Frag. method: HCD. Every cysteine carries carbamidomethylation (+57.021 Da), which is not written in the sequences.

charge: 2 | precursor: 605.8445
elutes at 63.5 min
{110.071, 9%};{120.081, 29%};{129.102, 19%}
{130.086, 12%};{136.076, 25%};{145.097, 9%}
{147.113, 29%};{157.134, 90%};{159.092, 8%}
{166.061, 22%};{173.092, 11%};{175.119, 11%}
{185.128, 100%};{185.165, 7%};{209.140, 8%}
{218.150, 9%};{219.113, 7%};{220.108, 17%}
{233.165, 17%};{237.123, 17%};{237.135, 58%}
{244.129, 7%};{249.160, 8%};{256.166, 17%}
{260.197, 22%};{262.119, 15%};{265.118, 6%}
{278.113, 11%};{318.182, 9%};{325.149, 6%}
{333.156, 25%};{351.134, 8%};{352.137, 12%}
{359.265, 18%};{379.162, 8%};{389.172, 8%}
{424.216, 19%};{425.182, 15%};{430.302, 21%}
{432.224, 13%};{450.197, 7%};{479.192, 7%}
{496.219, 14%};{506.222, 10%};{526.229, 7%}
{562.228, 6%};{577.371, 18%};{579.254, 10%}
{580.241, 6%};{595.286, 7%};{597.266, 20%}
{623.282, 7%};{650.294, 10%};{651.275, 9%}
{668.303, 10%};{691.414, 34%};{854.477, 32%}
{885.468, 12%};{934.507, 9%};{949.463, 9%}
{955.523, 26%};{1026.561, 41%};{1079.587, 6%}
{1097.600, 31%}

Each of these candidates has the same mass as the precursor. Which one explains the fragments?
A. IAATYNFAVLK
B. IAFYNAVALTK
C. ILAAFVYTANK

A
Counting the matched b and y ions gives 12 for A, 4 for B and 2 for C.

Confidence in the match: 0.99
Annotation:
* 120.081 = imm F
* 129.102 = y1-H2O
* 130.086 = y1-NH3
* 136.076 = imm Y
* 145.097 = internal AT-CO
* 147.113 = y1
* 157.134 = a2
* 173.092 = internal AT
* 185.128 = b2
* 219.113 = internal FA
* 237.123 = internal TY-CO
* 244.129 = internal AAT
* 256.166 = b3
* 260.197 = y2
* 262.119 = internal NF
* 265.118 = internal TY
* 278.113 = internal YN
* 318.182 = internal FAV
* 333.156 = internal NFA
* 359.265 = y3
* 379.162 = internal TYN
* 425.182 = internal YNF
* 430.302 = y4
* 432.224 = internal NFAV
* 450.197 = internal ATYN
* 496.219 = internal YNFA
* 526.229 = internal TYNF
* 577.371 = y5
* 691.414 = y6
* 854.477 = y7
* 955.523 = y8
* 1026.561 = y9
* 1079.587 = y10-H2O
* 1097.600 = y10